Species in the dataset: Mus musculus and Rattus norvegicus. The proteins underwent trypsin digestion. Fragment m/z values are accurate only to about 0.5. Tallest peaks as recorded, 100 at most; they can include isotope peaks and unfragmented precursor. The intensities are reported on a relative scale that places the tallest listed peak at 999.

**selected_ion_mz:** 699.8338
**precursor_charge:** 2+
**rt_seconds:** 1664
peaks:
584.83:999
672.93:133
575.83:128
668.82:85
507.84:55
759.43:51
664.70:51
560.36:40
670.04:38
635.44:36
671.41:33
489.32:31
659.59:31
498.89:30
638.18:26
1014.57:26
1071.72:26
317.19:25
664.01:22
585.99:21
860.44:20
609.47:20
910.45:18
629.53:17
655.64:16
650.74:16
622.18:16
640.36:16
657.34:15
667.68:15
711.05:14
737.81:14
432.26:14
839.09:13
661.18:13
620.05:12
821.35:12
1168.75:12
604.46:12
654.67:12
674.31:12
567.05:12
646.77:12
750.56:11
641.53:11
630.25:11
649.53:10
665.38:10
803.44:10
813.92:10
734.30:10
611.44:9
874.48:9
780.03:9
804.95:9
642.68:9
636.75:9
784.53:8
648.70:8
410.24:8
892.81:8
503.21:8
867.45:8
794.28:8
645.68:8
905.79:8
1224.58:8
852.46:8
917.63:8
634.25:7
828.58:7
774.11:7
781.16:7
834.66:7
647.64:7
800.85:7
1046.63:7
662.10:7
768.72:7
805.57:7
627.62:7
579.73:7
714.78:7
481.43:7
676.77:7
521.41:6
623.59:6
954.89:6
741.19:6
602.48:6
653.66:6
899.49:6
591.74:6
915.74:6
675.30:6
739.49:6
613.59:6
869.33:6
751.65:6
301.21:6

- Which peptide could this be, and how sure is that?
  [Formyl]-TTPGPGTAQAGDAAR
Assignment confidence: strong, 85%
Could also be: none

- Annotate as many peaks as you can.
  317.19  y3
489.32  y5
498.89  y11-H2O^2+
507.84  y11^2+
560.36  y6
575.83  y13-H2O^2+
584.83  y13^2+
635.44  y14^2+
671.41  y7-NH3
759.43  y8
860.44  y9
1014.57  y11
1071.72  y12

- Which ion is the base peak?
  m/z 584.83 represents y13^2+, namely the last 13 residues (PGPGTAQAGDAAR), charge 2+.

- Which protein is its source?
  Synaptogyrin-3 (Syngr3, Q8R191, Mus musculus), residues 133 to 147.